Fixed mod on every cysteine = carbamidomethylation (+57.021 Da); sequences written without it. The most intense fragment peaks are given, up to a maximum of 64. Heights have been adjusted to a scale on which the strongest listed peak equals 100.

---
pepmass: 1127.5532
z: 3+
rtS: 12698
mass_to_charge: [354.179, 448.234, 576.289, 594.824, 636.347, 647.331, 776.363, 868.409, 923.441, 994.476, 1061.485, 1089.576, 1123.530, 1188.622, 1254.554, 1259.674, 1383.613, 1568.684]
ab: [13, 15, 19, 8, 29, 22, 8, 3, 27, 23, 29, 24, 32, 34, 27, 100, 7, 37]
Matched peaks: {"b13": 1259.674, "y13": 1568.684, "b12": 1188.622, "y9": 1123.530, "y19++": 1061.485, "b7": 636.347, "y7": 923.441, "y10": 1254.554, "b11": 1089.576, "y8": 994.476, "y5": 647.331, "y4": 576.289, "y3": 448.234, "internal-PAGQ": 354.179, "y6": 776.363, "b12++": 594.824}
Putative peptide: HALGLGSPNIEVAPAGQSLGEQMEAFEAQCLR
Confidence: very likely
Chemical formula: C144H230N42O48S2 | Calculated monoisotopic mass: 3379.6289 Da | Explained intensity: 98% | Bonds covered: 13 of 31 | Source protein: C4-dicarboxylate transport transcriptional regulatory protein (dctD-III, Q88N15) | Position in protein: 371-402 | Protein's organism: Pseudomonas putida | Measured neutral mass: 3379.638 Da | Order taken from the database: H1-S7, P8-E11, P14-L19, G20-Q22, C30-R32

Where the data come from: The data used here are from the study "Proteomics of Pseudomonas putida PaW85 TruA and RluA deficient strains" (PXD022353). This sample is of Pseudomonas putida KT2440 origin. Recorded for this sample: strain: PaW85 (KT2440 isogenic); material: whole cells; genotype: truA deletion; medium: M9 glucose + casamino acids; time: mid-log phase. For digestion, trypsin was used. Instrument for these spectra: LTQ Orbitrap XL.